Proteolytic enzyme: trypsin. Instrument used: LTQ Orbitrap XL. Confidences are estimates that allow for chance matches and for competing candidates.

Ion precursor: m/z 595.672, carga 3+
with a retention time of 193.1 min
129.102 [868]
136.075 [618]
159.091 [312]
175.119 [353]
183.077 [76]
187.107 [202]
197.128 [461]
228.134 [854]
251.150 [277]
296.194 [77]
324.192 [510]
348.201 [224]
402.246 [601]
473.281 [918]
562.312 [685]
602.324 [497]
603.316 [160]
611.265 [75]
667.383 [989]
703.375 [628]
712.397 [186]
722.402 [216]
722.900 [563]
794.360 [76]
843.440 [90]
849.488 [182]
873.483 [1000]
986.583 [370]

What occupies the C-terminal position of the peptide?
It is arginine (R).

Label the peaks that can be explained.
y1 = 175.119 | y4 = 402.246 | y5 = 473.281 | y6 = 602.324 | y7 = 703.375 | y9 = 873.483 | y11 2+ = 562.312 | y13 2+ = 667.383 | b3 = 324.192 | y14-H2O 2+ = 722.402 | y14-NH3 2+ = 722.900 | a2 = 197.128 | a3 = 296.194 | int VQ = 228.134 | int LH = 251.150 | int PLH = 348.201

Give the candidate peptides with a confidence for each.
[Gln->pyro-Glu]-QIVQPLHLGITEAGGLR (99%)

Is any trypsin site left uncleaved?
The peptide contains none.